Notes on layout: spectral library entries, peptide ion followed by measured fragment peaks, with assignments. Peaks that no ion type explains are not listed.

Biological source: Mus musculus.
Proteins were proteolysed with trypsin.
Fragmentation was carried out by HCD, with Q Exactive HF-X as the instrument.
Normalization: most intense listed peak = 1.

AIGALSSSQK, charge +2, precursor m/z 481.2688
84.0446:0.053 <imm. Q-NH3>
84.0814:0.378 <imm. K-NH3>
86.0970:1.000 <imm. L/I>
101.0709:0.058 <imm. Q>
101.1076:0.035 <imm. K>
129.1023:0.585 <y(1)-H2O>
130.0864:0.216 <y(1)-NH3>
147.1127:0.373 <y(1)>
157.1334:0.460 <a(2)>
185.1285:0.120 <b(2)>
242.1492:0.086 <b(3)>
449.2341:0.046 <y(4)>
536.2686:0.064 <y(5)>
777.4096:0.137 <y(8)>
ID confidence: 0.99

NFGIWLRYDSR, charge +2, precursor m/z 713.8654
112.0867:0.018 <imm. R-NH3>
120.0809:0.146 <imm. F>
136.0754:0.083 <imm. Y>
158.0918:0.024 <y(1)-NH3>
159.0912:0.027 <imm. W>
175.1191:0.076 <y(1)>
234.1235:0.141 <a(2)>
245.1235:0.031 <y(2)-NH3>
262.1187:0.100 <b(2)>
262.1502:1.000 <y(2)>
319.1408:0.087 <b(3)>
432.2234:0.022 <b(4)>
540.2411:0.024 <y(4)>
696.3409:0.026 <y(5)>
704.8558:0.026 <precursor-H2O 2+>
705.3513:0.093 <precursor-NH3 2+>
792.3990:0.031 <y(6)-NH3>
978.4801:0.064 <y(7)-NH3>
1148.5764:0.065 <y(9)-NH3>
1165.5779:0.446 <b(9)>
ID confidence: 0.99